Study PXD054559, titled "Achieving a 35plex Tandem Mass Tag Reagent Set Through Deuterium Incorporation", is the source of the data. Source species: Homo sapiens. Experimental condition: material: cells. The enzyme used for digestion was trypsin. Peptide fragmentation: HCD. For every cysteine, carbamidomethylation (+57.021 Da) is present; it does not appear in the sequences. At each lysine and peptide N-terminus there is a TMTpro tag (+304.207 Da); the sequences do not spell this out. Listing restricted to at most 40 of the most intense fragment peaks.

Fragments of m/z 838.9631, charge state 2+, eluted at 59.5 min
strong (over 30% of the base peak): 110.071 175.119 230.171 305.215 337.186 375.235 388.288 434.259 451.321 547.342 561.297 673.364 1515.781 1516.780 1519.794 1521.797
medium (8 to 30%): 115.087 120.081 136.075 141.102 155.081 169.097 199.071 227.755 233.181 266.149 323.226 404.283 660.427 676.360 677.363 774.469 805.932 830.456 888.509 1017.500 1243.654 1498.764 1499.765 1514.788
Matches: {"ELINNLDADSLR": "99%"}
Mods: only the fixed ones; Chemical formula: C65[13C]7H122N18[15N]2O25; Calculated mass: 1675.9066 Da; Precursor mass error: +3.0 ppm; Bond coverage: 8 of 11; Order not fixed by the main ion series: L6-D7, A8-D9, S10-L11
Peak assignments:
- 175.12: y1+
- 305.22: intact tag
- 375.24: y3+
- 434.26: b1+
- 547.34: b2+
- 561.30: y5+
- 660.43: b3+
- 774.47: b4+
- 830.46: precursor-NH3++
- 888.51: b5+
- 1017.50: y9+
- 1243.65: y11+